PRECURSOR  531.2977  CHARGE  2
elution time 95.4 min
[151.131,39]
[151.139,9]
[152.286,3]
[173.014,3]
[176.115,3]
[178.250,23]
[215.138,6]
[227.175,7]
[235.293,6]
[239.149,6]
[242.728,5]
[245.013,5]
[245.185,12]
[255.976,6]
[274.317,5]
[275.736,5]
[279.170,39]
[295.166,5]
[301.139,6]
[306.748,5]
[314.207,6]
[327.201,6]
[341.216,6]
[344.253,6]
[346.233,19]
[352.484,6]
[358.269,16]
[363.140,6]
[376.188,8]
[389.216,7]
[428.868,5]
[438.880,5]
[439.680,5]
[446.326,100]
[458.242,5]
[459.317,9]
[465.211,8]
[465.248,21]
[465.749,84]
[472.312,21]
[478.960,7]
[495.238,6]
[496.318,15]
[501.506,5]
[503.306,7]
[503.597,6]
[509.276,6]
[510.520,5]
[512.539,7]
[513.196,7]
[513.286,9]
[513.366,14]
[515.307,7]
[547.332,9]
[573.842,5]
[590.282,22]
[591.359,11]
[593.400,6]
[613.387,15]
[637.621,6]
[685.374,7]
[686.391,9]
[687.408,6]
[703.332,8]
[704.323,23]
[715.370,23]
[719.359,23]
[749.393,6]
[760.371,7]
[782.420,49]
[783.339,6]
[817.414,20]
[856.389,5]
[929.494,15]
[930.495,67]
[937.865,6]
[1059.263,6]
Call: FLDDVNLIL
Assignment confidence: 75%
Competing matches: FDVIDNLII (prob. 25%)
Labelled peaks, assuming the first: b8 (930.495) | b6 (704.323) | b5 (590.282) | y4 (472.312) | b7 (817.414) | y3 (358.269) | y2 (245.185) | b3 (376.188) | y2-H2O (227.175)

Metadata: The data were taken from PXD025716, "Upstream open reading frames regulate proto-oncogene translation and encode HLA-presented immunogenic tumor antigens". Biological source: Homo sapiens. Sample details: material: CD34-enriched hematopoietic progenitor cells from mobilized blood; clinical group: benign (no hematological malignancy); extract: HLA class I peptides (W6/32 immunoaffinity); method: nano-LC-MS/MS, Orbitrap Fusion Lumos, CID, positive. Was there a digestion step? No, the peptides were measured without protease treatment. Fragmentation was carried out by CID.